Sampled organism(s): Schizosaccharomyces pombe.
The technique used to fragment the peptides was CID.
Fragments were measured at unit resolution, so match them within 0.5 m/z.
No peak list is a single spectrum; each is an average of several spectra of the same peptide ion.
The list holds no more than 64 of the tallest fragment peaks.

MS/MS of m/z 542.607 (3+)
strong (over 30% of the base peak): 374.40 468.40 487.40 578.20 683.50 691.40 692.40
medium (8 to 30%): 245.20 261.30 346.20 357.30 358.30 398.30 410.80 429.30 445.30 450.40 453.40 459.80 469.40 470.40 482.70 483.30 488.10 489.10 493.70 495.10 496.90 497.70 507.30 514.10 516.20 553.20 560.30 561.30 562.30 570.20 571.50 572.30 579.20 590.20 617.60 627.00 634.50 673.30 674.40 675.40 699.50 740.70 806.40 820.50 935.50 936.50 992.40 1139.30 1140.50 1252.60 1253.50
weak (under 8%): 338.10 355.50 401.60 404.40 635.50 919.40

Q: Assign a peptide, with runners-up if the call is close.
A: LDDSFLDEGFILNK
Match probability: 0.99
Alternative assignments: none

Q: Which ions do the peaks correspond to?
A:
y(2) +NK	261.30
y(3) +L	374.40
y(4) +I	487.40
y(5) +F	634.50
y(7) +EG	820.50
y(7)²⁺	410.80
y(12)²⁺	699.50
b(5)	578.20
b(7) +LD	806.40
b(9) +EG	992.40
b(9)²⁺	496.90
b(10)²⁺ +F	570.20
b(11) +I	1252.60
b(11)²⁺	627.00
b(12)²⁺ +L	683.50
b(13)²⁺ +N	740.70
y(3)-NH3	357.30
y(4)-NH3	470.40
y(7)-H2O²⁺	401.60
b(5)-H2O	560.30
y(8)²⁺ or b(8)²⁺	468.40
b(6)-H2O or y(6)-H2O	673.30
y(6) or b(6)	691.40
y(8) or b(8)	935.50
b(5) M+1	579.20
y(5) M+1	635.50
b(11) M+1	1253.50

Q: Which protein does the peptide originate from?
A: Probable T-complex protein 1 subunit beta (cct2, Q10147), residues 205 to 218.

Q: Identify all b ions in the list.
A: b5, b7, b9, b10, b11, b12 and b13.

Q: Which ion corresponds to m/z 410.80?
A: At m/z 410.80: y(7)²⁺, corresponding to the last 7 residues (EGFILNK), charge 2+.